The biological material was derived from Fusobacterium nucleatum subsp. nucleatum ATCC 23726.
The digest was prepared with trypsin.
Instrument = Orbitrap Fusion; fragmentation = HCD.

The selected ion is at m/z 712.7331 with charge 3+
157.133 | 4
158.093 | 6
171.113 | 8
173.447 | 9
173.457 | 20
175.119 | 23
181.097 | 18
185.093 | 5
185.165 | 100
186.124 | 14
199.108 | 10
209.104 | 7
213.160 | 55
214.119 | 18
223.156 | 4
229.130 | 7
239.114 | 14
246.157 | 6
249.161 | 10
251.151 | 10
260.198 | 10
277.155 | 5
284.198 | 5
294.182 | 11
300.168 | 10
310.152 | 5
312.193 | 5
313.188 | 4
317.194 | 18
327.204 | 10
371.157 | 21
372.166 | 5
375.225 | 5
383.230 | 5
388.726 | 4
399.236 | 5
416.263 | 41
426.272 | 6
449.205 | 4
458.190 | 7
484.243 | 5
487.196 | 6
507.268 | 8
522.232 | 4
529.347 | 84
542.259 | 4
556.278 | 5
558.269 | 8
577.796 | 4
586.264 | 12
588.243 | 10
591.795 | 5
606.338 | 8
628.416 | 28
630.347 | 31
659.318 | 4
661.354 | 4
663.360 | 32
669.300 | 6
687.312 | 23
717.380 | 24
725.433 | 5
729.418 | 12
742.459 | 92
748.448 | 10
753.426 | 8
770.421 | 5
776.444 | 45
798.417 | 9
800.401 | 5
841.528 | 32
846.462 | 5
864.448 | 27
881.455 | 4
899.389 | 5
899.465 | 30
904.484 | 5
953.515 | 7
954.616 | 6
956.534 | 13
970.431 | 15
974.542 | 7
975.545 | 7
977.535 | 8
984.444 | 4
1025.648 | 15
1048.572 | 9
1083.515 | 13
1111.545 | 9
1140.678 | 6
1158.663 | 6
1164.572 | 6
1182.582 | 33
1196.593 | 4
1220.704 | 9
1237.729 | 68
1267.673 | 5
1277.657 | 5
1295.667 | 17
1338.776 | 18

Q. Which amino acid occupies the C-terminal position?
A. Arginine [R].

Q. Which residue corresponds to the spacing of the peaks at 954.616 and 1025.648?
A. It works out to 71.032, which fits alanine (A) (residue mass 71.037).

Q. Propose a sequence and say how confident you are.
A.
1) VIVDYAHTPDALVNVIVAAR 99%

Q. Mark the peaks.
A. 185.165 [a(2)], 742.459 [y(7)], 529.347 [y(5)], 1237.729 [y(12)], 213.160 [b(2)], 416.263 [y(4)], 1182.582 [b(11)], 841.528 [y(8)], 899.465 [b(8)], 628.416 [y(6)], 175.119 [y(1)], 317.194 [y(3)], 1338.776 [y(13)], 181.097 [TP-H2O internal], 214.119 [VN internal], 1295.667 [b(12)], 1025.648 [y(10)], 186.124 [VN-CO internal], 239.114 [HT internal], 729.418 [y(14)-H2O(2+)], 327.204 [LVN internal], 300.168 [y(3)-NH3], 199.108 [TP internal], 1111.545 [b(10)], 1220.704 [y(12)-NH3], 798.417 [b(7)], 171.113 [VA internal], 953.515 [y(18)-H2O(2+)], 229.130 [y(2)-NH3], 209.104 [AH internal], 487.196 [DYAH internal], 954.616 [y(9)], 246.157 [y(2)], 1164.572 [b(11)-H2O], 158.093 [y(1)-NH3], 1140.678 [y(11)], 426.272 [LVNV internal], 725.433 [y(7)-NH3], 372.166 [YAH internal], 1277.657 [b(12)-H2O], 284.198 [ALV internal], 310.152 [AHT internal], 1267.673 [a(12)], 591.795 [b(11)(2+)], 399.236 [y(4)-NH3], 556.278 [b(10)(2+)], 770.421 [a(7)], 846.462 [y(16)-H2O(2+)], 313.188 [VNV internal], 661.354 [b(6)], 881.455 [b(8)-H2O], 449.205 [VDYA internal]
Further peaks fit a co-eluting peptide: HLAQGVGIPTLAIFSPSADLK (3+), giving 251.151 [b(2)], 260.198 [y(2)], 375.225 [y(3)], 507.268 [b(5)], 606.338 [b(6)], 630.347 [y(6)], 663.360 [b(7)], 717.380 [y(7)], 776.444 [b(8)], 864.448 [y(8)], 974.542 [b(10)], 977.535 [y(9)], 1048.572 [y(10)], 1158.663 [b(12)]